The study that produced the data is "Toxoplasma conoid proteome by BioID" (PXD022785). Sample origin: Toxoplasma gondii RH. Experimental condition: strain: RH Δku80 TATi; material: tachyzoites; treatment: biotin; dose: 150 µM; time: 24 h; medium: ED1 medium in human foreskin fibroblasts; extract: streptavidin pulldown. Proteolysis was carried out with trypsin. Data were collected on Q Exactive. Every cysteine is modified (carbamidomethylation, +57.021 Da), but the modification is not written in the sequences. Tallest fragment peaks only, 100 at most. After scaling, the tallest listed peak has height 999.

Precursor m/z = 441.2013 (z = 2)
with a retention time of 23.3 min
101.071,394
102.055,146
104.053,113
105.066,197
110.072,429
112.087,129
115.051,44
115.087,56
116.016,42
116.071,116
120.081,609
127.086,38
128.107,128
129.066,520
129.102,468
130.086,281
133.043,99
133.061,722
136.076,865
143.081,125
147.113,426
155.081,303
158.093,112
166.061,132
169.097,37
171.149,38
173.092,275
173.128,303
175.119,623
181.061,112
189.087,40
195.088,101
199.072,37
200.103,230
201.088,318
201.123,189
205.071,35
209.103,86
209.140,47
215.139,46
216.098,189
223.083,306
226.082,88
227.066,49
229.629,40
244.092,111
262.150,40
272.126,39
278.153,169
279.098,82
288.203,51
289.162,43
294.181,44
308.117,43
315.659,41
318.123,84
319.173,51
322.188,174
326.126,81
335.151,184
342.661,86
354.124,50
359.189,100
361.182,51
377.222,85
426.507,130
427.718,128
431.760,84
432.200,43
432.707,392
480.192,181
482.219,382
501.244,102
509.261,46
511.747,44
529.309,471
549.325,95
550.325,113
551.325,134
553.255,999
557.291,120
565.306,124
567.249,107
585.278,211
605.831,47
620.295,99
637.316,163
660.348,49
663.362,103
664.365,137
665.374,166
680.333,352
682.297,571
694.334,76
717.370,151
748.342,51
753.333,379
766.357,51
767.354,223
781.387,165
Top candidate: GAAEAFCR
Conf.: 0.99
Mods: only the fixed ones | Formula: C36H56N12O12S | Precursor error: +2.2 ppm | Matched intensity: 31% | Backbone bonds with an ion: 6 of 7 | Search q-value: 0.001 | Protein's organism: Toxoplasma gondii | Observed mass: 880.388 Da
Fragment ions: a_2 (101.071); E immonium (102.055); R-17 immonium (112.087); F immonium (120.081); b_2 (129.066); C(cam) immonium (133.043); y_1-17 (158.093); y_1 (175.119); b_3 (200.103); int. AAE (272.126); y_2-17 (318.123); y_2 (335.151); parent-18^2+ (432.200); y_3 (482.219); y_4 (553.255); y_5 (682.297); y_6 (753.333)